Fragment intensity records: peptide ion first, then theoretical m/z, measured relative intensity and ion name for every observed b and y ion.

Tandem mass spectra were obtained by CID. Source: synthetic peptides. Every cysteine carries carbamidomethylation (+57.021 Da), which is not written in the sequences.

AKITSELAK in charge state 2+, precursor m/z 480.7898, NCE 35
mz:147.113 ab:40 <y1>;
mz:200.139 ab:290 <b2>;
mz:218.150 ab:20 <y2>;
mz:313.223 ab:170 <b3>;
mz:331.234 ab:40 <y3>;
mz:414.271 ab:50 <b4>;
mz:445.271 ab:160 <y8^2>;
mz:460.277 ab:20 <y4>;
mz:501.303 ab:20 <b5>;
mz:547.309 ab:100 <y5>;
mz:630.346 ab:40 <b6>;
mz:648.356 ab:579 <y6>;
mz:743.430 ab:40 <b7>;
mz:761.440 ab:999 <y7>;
mz:814.467 ab:90 <b8>

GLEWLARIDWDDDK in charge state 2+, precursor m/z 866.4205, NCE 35
mz:262.140 ab:132 <y2>;
mz:377.167 ab:176 <y3>;
mz:486.235 ab:29 <b4>;
mz:492.194 ab:73 <y4>;
mz:531.746 ab:44 <y8^2>;
mz:599.319 ab:44 <b5>;
mz:620.827 ab:15 <b10^2>;
mz:623.807 ab:29 <y10^2>;
mz:670.356 ab:29 <b6>;
mz:678.273 ab:661 <y5>;
mz:716.846 ab:176 <y11^2>;
mz:781.368 ab:132 <y12^2>;
mz:793.300 ab:191 <y6>;
mz:826.457 ab:250 <b7>;
mz:837.910 ab:73 <y13^2>;
mz:906.384 ab:59 <y7>;
mz:939.541 ab:176 <b8>;
mz:1054.568 ab:999 <b9>;
mz:1062.485 ab:88 <y8>;
mz:1133.522 ab:176 <y9>;
mz:1240.647 ab:162 <b10>;
mz:1246.606 ab:59 <y10>;
mz:1355.674 ab:338 <b11>;
mz:1432.686 ab:29 <y11>;
mz:1470.701 ab:470 <b12>;
mz:1585.728 ab:235 <b13>

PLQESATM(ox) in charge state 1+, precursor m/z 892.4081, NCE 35
mz:267.101 ab:46 <y2>;
mz:338.138 ab:46 <y3>;
mz:339.203 ab:676 <b3>;
mz:425.170 ab:108 <y4>;
mz:468.245 ab:953 <b4>;
mz:554.213 ab:154 <y5>;
mz:555.277 ab:492 <b5>;
mz:626.314 ab:815 <b6>;
mz:682.271 ab:353 <y6>;
mz:727.362 ab:999 <b7>;
mz:795.355 ab:46 <y7>

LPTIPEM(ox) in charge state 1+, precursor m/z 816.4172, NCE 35
mz:295.096 ab:20 <y2>;
mz:312.192 ab:30 <b3>;
mz:392.149 ab:999 <y3>;
mz:425.276 ab:110 <b4>;
mz:505.233 ab:60 <y4>;
mz:522.329 ab:10 <b5>;
mz:606.280 ab:10 <y5>;
mz:651.371 ab:120 <b6>;
mz:703.333 ab:40 <y6>

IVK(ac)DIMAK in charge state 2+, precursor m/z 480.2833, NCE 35
mz:213.160 ab:170 <b2>;
mz:218.150 ab:30 <y2>;
mz:349.190 ab:50 <y3>;
mz:374.207 ab:80 <y6^2>;
mz:383.265 ab:120 <b3>;
mz:423.741 ab:190 <y7^2>;
mz:462.274 ab:60 <y4>;
mz:498.292 ab:30 <b4>;
mz:577.301 ab:210 <y5>;
mz:611.376 ab:30 <b5>;
mz:742.417 ab:40 <b6>;
mz:747.407 ab:999 <y6>;
mz:813.454 ab:40 <b7>;
mz:846.475 ab:80 <y7>

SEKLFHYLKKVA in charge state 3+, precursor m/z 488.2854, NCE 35
mz:189.123 ab:130 <y2>;
mz:217.082 ab:130 <b2>;
mz:317.218 ab:80 <y3>;
mz:345.177 ab:20 <b3>;
mz:361.234 ab:230 <y6^2>;
mz:371.698 ab:170 <b6^2>;
mz:429.763 ab:100 <y7^2>;
mz:445.313 ab:100 <y4>;
mz:453.229 ab:380 <b7^2>;
mz:503.298 ab:140 <y8^2>;
mz:509.771 ab:40 <b8^2>;
mz:558.397 ab:180 <y5>;
mz:559.840 ab:290 <y9^2>;
mz:573.819 ab:40 <b9^2>;
mz:605.329 ab:40 <b5>;
mz:623.887 ab:999 <y10^2>;
mz:637.866 ab:240 <b10^2>;
mz:687.401 ab:150 <b11^2>;
mz:688.408 ab:70 <y11^2>;
mz:721.461 ab:180 <y6>;
mz:742.388 ab:170 <b6>;
mz:858.520 ab:10 <y7>;
mz:1018.536 ab:20 <b8>;
mz:1146.631 ab:20 <b9>

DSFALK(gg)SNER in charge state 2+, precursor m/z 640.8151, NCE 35
mz:203.066 ab:10 <b2>;
mz:304.162 ab:90 <y2>;
mz:350.135 ab:160 <b3>;
mz:374.191 ab:50 <y5^2>;
mz:418.204 ab:190 <y3>;
mz:421.172 ab:350 <b4>;
mz:430.733 ab:90 <y6^2>;
mz:466.251 ab:160 <y7^2>;
mz:489.238 ab:50 <b8^2>;
mz:505.237 ab:999 <y4>;
mz:534.256 ab:270 <b5>;
mz:539.786 ab:430 <y8^2>;
mz:553.759 ab:50 <b9^2>;
mz:583.302 ab:130 <y9^2>;
mz:747.374 ab:839 <y5>;
mz:776.394 ab:380 <b6>;
mz:860.458 ab:460 <y6>;
mz:863.426 ab:60 <b7>;
mz:931.496 ab:290 <y7>;
mz:977.469 ab:30 <b8>;
mz:1078.564 ab:10 <y8>;
mz:1106.511 ab:80 <b9>

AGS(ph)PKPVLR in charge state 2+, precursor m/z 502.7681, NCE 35
mz:175.119 ab:60 <y1>;
mz:288.203 ab:20 <y2>;
mz:296.064 ab:150 <b3>;
mz:306.713 ab:30 <y5^2>;
mz:355.240 ab:859 <y6^2>;
mz:387.271 ab:10 <y3>;
mz:393.117 ab:10 <b4>;
mz:438.739 ab:240 <y7^2>;
mz:467.250 ab:60 <y8^2>;
mz:484.324 ab:999 <y4>;
mz:521.212 ab:90 <b5>;
mz:612.419 ab:10 <y5>;
mz:709.472 ab:460 <y6>;
mz:717.333 ab:20 <b7>;
mz:830.417 ab:90 <b8>

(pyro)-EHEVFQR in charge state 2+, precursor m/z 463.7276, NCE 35
mz:175.119 ab:70 <y1>;
mz:249.098 ab:440 <b2>;
mz:303.178 ab:190 <y2>;
mz:378.141 ab:609 <b3>;
mz:408.212 ab:10 <y6^2>;
mz:450.246 ab:999 <y3>;
mz:477.209 ab:390 <b4>;
mz:549.314 ab:430 <y4>;
mz:624.278 ab:90 <b5>;
mz:678.357 ab:470 <y5>;
mz:752.336 ab:60 <b6>